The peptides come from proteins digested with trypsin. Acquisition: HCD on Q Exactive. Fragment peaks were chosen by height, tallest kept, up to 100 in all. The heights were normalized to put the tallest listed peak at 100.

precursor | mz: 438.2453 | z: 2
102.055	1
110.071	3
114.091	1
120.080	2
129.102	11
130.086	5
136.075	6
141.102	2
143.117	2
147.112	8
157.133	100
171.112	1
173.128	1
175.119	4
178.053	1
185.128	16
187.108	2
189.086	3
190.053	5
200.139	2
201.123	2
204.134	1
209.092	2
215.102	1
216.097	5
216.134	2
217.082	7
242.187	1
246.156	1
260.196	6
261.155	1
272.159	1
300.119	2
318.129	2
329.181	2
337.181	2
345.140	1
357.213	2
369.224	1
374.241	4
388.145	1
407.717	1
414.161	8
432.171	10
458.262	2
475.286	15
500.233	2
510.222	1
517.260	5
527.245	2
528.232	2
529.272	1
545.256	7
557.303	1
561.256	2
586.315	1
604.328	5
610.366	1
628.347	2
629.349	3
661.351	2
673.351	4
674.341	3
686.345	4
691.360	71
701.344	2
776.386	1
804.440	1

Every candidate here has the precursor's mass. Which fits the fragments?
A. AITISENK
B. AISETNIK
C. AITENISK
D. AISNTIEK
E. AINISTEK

Best fit: B

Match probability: 0.99
Fragment matches: imm. E = 102.055, y1-H2O = 129.102, y1-NH3 = 130.086, y1 = 147.112, a2 = 157.133, internal IS-CO = 173.128, b2 = 185.128, internal SE-CO = 189.086, internal IS = 201.123, internal TN = 216.097, internal SE = 217.082, y2-H2O = 242.187, y2 = 260.196, b3 = 272.159, internal SET-H2O = 300.119, internal SET = 318.129, internal TNI = 329.181, y6-H2O(2+) = 337.181, internal ETN = 345.140, y3-NH3 = 357.213, y3 = 374.241, internal SETN = 432.171, y4-NH3 = 458.262, y4 = 475.286, y5-H2O = 586.315, y5 = 604.328, y6-H2O = 673.351, y6 = 691.360, y7 = 804.440